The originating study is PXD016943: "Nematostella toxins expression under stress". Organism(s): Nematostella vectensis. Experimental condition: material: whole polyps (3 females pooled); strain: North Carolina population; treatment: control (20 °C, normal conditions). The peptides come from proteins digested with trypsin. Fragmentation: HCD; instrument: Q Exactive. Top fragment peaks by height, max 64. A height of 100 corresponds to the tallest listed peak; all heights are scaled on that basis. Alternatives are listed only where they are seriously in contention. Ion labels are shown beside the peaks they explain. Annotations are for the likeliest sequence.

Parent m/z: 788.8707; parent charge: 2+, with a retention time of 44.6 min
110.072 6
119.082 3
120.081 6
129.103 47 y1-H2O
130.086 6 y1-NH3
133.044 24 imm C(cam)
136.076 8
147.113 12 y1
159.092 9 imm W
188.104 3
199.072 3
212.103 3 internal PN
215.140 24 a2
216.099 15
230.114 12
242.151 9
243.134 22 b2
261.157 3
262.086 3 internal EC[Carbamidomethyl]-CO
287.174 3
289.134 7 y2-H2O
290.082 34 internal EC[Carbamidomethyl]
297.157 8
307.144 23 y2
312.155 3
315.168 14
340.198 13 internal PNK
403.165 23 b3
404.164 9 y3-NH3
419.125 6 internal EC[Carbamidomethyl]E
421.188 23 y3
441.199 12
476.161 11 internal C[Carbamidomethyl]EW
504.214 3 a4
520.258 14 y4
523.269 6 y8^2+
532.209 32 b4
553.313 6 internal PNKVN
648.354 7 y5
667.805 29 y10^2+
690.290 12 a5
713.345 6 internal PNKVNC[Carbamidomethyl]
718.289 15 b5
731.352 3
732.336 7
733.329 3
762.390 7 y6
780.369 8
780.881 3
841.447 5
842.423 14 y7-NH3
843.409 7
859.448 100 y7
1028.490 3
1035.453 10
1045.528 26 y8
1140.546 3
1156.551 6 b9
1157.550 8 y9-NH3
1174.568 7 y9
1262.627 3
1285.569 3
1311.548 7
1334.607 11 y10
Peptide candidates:
- LEC[Carbamidomethyl]EWPNKVNC[Carbamidomethyl]K	almost certain, 99%
Modifications: carbamidomethylation on C3 and carbamidomethylation on C11 | Error: +6.0 ppm | Explained intensity: 78% | From protein: Chitin-binding type-2 domain-containing protein (NEMVEDRAFT_v1g180912, A7RQV4) | Position in protein: 361-372 | Organism: Nematostella vectensis | Neutral mass: 1575.727 Da | Residues the ladder does not order: L1-E2